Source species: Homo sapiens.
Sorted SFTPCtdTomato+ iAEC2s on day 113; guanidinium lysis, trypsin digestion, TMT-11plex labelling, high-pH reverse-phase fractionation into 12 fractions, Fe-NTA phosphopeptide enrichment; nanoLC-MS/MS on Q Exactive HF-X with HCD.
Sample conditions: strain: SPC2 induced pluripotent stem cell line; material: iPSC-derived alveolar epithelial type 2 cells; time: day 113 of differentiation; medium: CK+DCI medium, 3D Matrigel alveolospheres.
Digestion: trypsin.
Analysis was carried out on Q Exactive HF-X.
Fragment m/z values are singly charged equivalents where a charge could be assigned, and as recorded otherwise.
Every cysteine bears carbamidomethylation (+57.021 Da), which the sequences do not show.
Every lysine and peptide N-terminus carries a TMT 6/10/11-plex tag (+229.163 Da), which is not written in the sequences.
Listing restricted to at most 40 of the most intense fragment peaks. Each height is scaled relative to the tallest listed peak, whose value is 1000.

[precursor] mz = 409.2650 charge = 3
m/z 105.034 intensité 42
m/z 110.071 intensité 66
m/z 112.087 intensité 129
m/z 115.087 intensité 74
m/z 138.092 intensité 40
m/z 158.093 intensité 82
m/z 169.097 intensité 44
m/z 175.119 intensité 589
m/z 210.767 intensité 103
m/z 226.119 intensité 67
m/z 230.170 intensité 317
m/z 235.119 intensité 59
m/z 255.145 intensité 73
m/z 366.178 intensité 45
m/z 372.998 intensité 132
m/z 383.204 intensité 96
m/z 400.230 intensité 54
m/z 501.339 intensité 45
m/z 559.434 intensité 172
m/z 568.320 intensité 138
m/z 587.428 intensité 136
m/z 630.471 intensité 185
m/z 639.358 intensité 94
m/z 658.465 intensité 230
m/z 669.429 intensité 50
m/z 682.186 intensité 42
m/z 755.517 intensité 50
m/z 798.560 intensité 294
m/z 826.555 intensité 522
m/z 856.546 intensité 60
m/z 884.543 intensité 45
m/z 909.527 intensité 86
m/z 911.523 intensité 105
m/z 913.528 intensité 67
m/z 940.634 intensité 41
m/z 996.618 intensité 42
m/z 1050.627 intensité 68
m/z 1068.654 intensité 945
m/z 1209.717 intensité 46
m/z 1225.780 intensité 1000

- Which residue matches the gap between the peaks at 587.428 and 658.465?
  Gap 71.037: alanine (A), residue mass 71.037.

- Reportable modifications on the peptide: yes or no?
  No reportable modification.

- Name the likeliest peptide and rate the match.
  KAPAPQR 0.95

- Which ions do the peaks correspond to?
  y1 = 175.119, y3 = 400.230, y5 = 568.320, y6 = 639.358, b1 = 587.428, b2 = 658.465, b3 = 755.517, b4 = 826.555, y1-NH3 = 158.093, y3-NH3 = 383.204, a1 = 559.434, a2 = 630.471, a4 = 798.560, p = 1225.780, imm. R-NH3 = 112.087, intact tag = 230.170

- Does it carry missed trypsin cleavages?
  1, after K1.